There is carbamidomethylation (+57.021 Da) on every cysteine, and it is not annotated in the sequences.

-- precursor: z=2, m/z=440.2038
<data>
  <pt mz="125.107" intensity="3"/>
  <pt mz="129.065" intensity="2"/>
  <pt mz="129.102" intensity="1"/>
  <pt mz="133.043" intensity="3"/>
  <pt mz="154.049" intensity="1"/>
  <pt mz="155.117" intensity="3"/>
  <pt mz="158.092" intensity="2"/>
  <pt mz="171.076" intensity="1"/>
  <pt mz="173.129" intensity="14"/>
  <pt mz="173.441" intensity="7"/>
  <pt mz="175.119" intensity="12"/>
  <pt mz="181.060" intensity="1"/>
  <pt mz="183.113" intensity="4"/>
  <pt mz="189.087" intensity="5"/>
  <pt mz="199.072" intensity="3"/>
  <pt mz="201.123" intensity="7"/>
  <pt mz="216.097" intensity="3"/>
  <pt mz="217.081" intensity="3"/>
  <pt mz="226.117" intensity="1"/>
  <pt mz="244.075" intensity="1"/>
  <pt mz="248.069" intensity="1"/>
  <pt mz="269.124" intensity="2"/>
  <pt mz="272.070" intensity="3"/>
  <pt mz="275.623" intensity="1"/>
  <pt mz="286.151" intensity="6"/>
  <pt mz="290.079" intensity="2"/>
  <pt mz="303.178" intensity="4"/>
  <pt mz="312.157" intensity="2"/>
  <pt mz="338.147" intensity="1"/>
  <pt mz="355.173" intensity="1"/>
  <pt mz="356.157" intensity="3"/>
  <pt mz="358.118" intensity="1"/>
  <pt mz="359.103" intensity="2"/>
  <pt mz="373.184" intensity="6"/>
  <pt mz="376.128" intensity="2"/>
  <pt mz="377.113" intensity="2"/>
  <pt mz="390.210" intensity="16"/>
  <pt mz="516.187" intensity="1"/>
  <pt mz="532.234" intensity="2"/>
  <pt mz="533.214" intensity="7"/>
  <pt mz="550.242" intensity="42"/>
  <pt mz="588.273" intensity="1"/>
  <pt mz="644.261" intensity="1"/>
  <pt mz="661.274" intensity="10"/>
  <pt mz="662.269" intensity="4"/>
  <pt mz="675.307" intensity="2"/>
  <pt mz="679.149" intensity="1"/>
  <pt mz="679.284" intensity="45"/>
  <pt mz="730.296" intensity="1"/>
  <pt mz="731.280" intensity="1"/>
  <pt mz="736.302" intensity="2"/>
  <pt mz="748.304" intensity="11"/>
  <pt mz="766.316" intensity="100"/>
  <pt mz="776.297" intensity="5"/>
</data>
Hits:
* LSECSQR - very high, 99%
Chemical formula: C33H58N12O14S; Monoisotopic mass: 878.3916 Da; Matched intensity: 87%; Bond coverage: 6 of 6; Residues whose order the peaks leave open: none
Annotation:
- 133.043: immonium C(cam)
- 158.092: y1-NH3
- 173.129: a2
- 175.119: y1
- 183.113: b2-H2O
- 189.087: SE-CO internal
- 199.072: SE-H2O internal
- 201.123: b2
- 216.097: SQ internal
- 217.081: SE internal
- 248.069: CS internal
- 272.070: EC-H2O internal
- 275.623: y4++
- 286.151: y2-NH3
- 290.079: EC internal
- 303.178: y2
- 312.157: b3-H2O
- 358.118: CSQ-H2O internal
- 359.103: SEC-H2O internal
- 373.184: y3-NH3
- 376.128: CSQ internal
- 377.113: SEC internal
- 390.210: y3
- 532.234: y4-H2O
- 533.214: y4-NH3
- 550.242: y4
- 661.274: y5-H2O
- 679.284: y5
- 748.304: y6-H2O
- 766.316: y6

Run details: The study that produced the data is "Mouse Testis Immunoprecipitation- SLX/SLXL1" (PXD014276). Organism of origin: Mus musculus. Recorded for this sample: material: testis lysate; treatment: SLX/SLXL1 antibody immunoprecipitation. Protein digestion was performed with trypsin. Fragment ions were generated by HCD.